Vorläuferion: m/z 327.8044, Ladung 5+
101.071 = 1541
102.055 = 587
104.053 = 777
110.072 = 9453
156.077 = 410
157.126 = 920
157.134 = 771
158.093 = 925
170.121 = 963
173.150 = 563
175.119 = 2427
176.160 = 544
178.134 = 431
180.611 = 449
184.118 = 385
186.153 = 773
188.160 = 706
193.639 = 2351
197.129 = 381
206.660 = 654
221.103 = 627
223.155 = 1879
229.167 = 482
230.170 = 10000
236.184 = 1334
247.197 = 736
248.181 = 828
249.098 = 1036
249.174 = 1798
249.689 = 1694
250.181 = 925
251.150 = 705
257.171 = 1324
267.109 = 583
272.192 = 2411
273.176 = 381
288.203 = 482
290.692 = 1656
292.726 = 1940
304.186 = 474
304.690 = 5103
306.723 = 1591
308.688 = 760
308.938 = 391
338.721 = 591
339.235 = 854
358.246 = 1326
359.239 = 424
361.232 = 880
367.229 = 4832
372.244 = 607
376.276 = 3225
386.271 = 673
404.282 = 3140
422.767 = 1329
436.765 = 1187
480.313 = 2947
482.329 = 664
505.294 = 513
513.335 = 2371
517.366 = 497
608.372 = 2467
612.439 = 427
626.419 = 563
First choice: (tmt)-RILMEHIHK(tmt)
Probability: 99%
Not ruled out: -
Error: +0.0 ppm
Explained intensity: 39%
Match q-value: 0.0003
Observed mass: 1633.986 Da
Ion assignments:
230.170	tag ion
110.072	Imm-H
376.276	y1+
513.335	y2+
193.639	b1++
306.723	b3++
257.171	y2++
436.765	b5++
250.181	b2++
104.053	Imm-M
386.271	b1+
482.329	b2-NH3+
372.244	b4++
102.055	Imm-E
626.419	y3+
505.294	b6++
612.439	b3+

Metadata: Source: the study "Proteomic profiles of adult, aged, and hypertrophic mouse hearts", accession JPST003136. The sample analysed here came from Mus musculus. The sample: strain: C57BL/6J; material: heart left ventricle. The peptides result from digestion with trypsin. Fragmentation: HCD; instrument: Q Exactive.